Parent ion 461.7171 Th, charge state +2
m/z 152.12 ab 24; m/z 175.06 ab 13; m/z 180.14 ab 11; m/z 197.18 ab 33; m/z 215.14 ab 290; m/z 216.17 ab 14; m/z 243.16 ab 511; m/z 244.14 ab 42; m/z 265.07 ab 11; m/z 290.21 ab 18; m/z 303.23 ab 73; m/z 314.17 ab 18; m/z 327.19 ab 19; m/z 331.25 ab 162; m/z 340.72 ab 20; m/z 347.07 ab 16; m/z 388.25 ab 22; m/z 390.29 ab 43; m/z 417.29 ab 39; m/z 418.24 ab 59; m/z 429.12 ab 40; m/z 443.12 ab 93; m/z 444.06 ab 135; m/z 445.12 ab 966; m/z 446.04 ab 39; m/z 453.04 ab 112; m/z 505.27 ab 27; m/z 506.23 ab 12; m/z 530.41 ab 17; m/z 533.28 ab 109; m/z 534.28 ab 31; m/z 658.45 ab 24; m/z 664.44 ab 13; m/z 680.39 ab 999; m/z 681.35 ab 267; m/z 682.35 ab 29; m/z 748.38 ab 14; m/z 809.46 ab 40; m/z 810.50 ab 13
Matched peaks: 290.21 (y2 +DR), 418.24 (y3 +Q), 533.28 (y4 +D), 680.39 (y5 +F), 809.46 (y6 +E), 243.16 (b2 +LE), 390.29 (b3 +F), 505.27 (b4 +D), 748.38 (b6 +QD), 215.14 (a2), 453.04 (prec-H2O 2+), 506.23 (b4 13C), 534.28 (y4 13C), 681.35 (y5 13C), 810.50 (y6 13C)
Call: LEFDQDR (0.99)
Molecular formula: C39H59N11O15 | Monoisotopic mass: 921.4192 Da | Explained intensity: 58% | Cleavages seen: 6 of 6 | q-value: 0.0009 | Source protein: SWI/SNF chromatin-remodeling complex subunit SNF5 (SNF5, P18480) | Position in protein: 462-468 | Species: Saccharomyces cerevisiae | Neutral mass: 921.420 Da

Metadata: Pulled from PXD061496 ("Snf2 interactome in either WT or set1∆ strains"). Species: Saccharomyces cerevisiae. Experimental condition: material: Snf2-GFP affinity purification; extract: GFP nanobody pull-down, in-gel trypsin digest. Proteolytic enzyme: trypsin. The mass spectrometer used for acquisition was Orbitrap Fusion. The fragment scans are low resolution (about ±0.5 m/z).